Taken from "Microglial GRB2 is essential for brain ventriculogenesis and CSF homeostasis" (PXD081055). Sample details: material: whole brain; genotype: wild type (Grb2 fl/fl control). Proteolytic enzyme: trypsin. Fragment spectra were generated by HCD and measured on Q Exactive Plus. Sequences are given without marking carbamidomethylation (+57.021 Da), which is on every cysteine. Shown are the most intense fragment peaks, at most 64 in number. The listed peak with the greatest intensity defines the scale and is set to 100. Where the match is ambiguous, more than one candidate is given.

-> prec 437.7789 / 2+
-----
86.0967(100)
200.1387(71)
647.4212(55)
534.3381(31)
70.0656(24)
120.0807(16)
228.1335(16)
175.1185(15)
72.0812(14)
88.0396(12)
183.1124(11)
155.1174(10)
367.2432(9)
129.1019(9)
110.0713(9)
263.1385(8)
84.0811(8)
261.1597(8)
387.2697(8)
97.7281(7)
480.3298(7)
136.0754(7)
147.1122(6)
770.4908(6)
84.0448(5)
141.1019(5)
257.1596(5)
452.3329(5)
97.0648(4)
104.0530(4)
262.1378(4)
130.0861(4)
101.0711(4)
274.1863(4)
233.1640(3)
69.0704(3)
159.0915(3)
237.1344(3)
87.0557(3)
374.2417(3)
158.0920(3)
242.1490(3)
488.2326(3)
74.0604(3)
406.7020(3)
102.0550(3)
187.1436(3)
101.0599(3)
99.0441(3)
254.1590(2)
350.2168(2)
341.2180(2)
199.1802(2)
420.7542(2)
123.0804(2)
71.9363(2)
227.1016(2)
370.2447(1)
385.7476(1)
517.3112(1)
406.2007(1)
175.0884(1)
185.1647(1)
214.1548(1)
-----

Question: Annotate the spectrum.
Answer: 175.12: y1, 274.19: y2, 387.27: y3, 534.34: y4, 647.42: y5, 228.13: b2, 341.22: b3, 158.09: y1-NH3, 257.16: y2-NH3, 370.24: y3-NH3, 517.31: y4-NH3, 87.06: a1, 200.14: a2, 233.16: internal-IF-CO, 261.16: internal-IF, 374.24: internal-IIF, 72.08: imm. V, 86.10: imm. L/I, 120.08: imm. F

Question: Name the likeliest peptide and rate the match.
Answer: NIIFLVR, 0.98

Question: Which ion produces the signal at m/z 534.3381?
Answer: m/z 534.3381 is identified as y4, representing the last 4 residues (FLVR), charge 1+.

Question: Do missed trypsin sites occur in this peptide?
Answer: There are none.

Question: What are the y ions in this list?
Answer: y1, y2, y3, y4 and y5.